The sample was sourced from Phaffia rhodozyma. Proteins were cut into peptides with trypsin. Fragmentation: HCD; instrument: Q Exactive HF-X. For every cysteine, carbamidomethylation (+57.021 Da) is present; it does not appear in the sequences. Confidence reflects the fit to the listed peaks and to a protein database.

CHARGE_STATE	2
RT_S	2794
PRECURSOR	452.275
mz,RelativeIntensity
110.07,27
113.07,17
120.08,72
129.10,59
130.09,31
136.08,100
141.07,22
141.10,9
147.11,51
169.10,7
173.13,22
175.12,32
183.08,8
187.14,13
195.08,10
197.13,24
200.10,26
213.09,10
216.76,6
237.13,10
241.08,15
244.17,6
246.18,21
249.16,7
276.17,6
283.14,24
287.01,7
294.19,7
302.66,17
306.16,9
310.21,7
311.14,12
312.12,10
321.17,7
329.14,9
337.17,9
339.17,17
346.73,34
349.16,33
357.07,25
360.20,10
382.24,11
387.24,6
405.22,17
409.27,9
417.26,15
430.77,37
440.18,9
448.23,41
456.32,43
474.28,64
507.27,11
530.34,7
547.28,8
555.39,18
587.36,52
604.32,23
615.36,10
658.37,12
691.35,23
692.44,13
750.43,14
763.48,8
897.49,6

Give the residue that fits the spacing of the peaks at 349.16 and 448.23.
The observed gap, 99.07, agrees with the residue mass of valine (V), 99.07.

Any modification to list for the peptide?
Yes, this peptide carries carbamylation on the N-terminus.

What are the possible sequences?
[+43.0058]-PAHVPIVK - 85%; alternatively anything else - 15%

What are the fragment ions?
110.07 imm(H)
113.07 a1+
129.10 y1-H2O+
130.09 y1-NH3+
141.07 b1+
147.11 y1+
246.18 y2+
310.21 internal VPI
321.17 a3+
346.73 y6++
349.16 b3+
382.24 y7++
405.22 internal AHVP
448.23 b4+
456.32 y4+
555.39 y5+
658.37 b6+
692.44 y6+
763.48 y7+